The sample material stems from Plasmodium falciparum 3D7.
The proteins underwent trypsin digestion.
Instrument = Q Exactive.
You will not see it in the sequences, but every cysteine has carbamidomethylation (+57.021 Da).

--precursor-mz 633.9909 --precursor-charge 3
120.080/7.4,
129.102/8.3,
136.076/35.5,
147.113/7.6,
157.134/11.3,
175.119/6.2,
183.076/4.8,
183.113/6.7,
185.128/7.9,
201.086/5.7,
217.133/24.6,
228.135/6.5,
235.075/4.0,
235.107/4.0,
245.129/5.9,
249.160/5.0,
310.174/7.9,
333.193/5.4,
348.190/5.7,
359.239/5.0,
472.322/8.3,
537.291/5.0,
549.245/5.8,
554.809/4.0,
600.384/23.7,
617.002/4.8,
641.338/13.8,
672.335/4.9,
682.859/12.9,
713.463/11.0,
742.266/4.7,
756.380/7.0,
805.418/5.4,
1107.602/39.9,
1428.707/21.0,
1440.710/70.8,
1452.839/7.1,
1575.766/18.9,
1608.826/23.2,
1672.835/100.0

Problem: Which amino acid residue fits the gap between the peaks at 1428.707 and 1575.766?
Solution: Between the peaks lies a gap of 147.059, matching phenylalanine (F), for which the residue mass is 147.068.

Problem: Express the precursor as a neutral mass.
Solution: 1898.951 Da, i.e. (m/z − 1.00728) × 3.

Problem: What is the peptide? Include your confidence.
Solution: INPFM(+15.99)SSPCHIQIIAR (confidence 99%)

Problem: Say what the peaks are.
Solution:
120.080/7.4 immonium F,
129.102/8.3 ?,
136.076/35.5 ?,
147.113/7.6 ?,
157.134/11.3 internal-IA-28,
175.119/6.2 y1,
183.076/4.8 ?,
183.113/6.7 ?,
185.128/7.9 internal-IA,
201.086/5.7 ?,
217.133/24.6 internal-PF-28,
228.135/6.5 b2,
235.075/4.0 internal-M(+15.99)S,
235.107/4.0 ?,
245.129/5.9 internal-PF,
249.160/5.0 ?,
310.174/7.9 ?,
333.193/5.4 ?,
348.190/5.7 ?,
359.239/5.0 y3,
472.322/8.3 y4,
537.291/5.0 ?,
549.245/5.8 ?,
554.809/4.0 ?,
600.384/23.7 y5,
617.002/4.8 ?,
641.338/13.8 y11^2+,
672.335/4.9 ?,
682.859/12.9 ?,
713.463/11.0 y6,
742.266/4.7 ?,
756.380/7.0 ?,
805.418/5.4 ?,
1107.602/39.9 y9,
1428.707/21.0 y12,
1440.710/70.8 ?,
1452.839/7.1 ?,
1575.766/18.9 y13,
1608.826/23.2 y14-64,
1672.835/100.0 y14

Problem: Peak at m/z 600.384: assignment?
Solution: The signal at m/z 600.384 is annotated y5: the last 5 residues (QIIAR), charge 1+.

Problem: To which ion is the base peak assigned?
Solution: Peak m/z 1672.835 -> y14: the last 14 residues (PFMSSPCHIQIIAR), charge 1+.

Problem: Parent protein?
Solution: Large ribosomal subunit protein uL22 (PF3D7_1351400, Q8IDI5), residues 136 to 151.